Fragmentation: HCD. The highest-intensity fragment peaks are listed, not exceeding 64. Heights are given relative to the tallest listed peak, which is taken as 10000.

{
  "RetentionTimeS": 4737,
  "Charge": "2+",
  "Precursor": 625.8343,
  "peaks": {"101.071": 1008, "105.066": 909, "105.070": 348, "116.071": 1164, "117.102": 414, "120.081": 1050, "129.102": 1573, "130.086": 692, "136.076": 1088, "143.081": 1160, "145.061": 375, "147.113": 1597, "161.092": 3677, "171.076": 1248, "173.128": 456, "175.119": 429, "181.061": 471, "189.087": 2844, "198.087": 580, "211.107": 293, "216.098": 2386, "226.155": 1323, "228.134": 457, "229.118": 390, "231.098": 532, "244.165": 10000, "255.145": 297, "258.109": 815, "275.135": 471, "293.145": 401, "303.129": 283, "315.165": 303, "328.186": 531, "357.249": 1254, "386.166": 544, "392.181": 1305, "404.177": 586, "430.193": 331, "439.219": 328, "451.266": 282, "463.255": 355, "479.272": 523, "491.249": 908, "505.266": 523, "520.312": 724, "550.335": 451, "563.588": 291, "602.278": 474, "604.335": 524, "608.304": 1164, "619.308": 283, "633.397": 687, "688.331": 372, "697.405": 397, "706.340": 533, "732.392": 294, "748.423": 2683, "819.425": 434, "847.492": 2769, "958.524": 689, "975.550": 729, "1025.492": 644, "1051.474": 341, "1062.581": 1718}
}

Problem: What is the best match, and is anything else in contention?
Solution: TSSQVDLYIPK
Est. probability: 99%

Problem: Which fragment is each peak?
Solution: 244.165 y2 | 161.092 a2 | 189.087 b2 | 847.492 y7 | 748.423 y6 | 216.098 internal SQ | 1062.581 y9 | 147.113 y1 | 129.102 y1-H2O | 226.155 y2-H2O | 392.181 internal DLY | 357.249 y3 | 171.076 b2-H2O | 136.076 immonium Y | 101.071 immonium Q | 491.249 internal VDLY | 258.109 b3-H2O | 975.550 y8 | 520.312 y4 | 130.086 y1-NH3 | 958.524 y8-NH3 | 633.397 y5 | 404.177 b4 | 198.087 internal SQ-H2O | 386.166 b4-H2O | 328.186 internal VDL | 505.266 internal DLYI | 479.272 y8-H2O++ | 228.134 internal QV | 229.118 internal DL | 430.193 internal SQVD | 315.165 internal SQV | 303.129 internal SSQ